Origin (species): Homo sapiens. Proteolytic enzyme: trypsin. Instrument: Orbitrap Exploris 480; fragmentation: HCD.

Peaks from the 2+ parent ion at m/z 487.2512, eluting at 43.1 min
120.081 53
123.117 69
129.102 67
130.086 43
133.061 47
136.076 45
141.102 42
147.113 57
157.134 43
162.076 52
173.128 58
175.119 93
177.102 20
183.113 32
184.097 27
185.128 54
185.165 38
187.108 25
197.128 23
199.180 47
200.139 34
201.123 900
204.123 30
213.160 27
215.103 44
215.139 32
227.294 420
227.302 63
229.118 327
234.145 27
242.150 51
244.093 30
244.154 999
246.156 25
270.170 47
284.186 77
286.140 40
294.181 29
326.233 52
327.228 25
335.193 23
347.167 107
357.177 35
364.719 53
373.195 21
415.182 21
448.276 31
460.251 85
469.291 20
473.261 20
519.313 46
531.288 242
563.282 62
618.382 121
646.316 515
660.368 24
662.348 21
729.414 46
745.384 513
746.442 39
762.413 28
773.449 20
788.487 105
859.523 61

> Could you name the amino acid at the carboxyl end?
R, arginine.

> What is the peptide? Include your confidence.
DIVDALGDR [99%]

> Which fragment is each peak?
157.13: int. AL-CO, 175.12: y1, 185.13: int. AL, 185.17: int. IV-CO, 187.11: int. VD-CO, 201.12: a2, 213.16: int. IV, 215.10: int. VD, 229.12: b2, 242.15: int. ALG, 286.14: int. VDA, 347.17: y3, 357.18: int. DALG, 373.20: y7²⁺, 460.25: y4, 531.29: y5, 646.32: y6, 745.38: y7

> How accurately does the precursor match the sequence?
Theory gives m/z 487.2511; the error is then +0.2 ppm.